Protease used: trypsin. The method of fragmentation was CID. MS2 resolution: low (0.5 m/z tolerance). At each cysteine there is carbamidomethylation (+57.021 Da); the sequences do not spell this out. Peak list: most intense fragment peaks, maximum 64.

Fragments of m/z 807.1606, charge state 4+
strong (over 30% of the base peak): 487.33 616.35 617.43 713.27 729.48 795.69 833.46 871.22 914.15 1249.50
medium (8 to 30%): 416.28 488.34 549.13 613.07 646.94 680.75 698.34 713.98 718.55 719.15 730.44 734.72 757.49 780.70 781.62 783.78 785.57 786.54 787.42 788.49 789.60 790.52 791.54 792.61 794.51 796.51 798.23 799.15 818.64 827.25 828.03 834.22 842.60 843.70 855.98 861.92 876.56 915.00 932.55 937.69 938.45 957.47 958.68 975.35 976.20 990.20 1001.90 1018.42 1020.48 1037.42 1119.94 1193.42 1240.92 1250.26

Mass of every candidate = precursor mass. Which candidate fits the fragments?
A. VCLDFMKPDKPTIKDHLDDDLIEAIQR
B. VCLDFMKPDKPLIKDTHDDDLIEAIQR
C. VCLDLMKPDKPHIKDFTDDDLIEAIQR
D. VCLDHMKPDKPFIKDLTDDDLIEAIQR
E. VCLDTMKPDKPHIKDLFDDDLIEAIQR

D, VCLDHMKPDKPFIKDLTDDDLIEAIQR. The b and y ion matches total 20 for A, 21 for B, 20 for C, 24 for D and 19 for E.

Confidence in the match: 99%
Peak labels: y3 at 416.28; y4 at 487.33; y14³⁺ or b9²⁺ at 549.13; b10²⁺ at 613.07; y5 at 616.35; y5 M+1 at 617.43; y6 at 729.48; y6 M+1 at 730.44; b20³⁺ at 795.69; b21³⁺ at 833.46; y7 at 842.60; y7 M+1 at 843.70; b22³⁺ or y15-NH3²⁺ at 871.22; b23³⁺ at 914.15; y8 at 957.47; y17²⁺ at 1001.90; b21²⁺ at 1249.50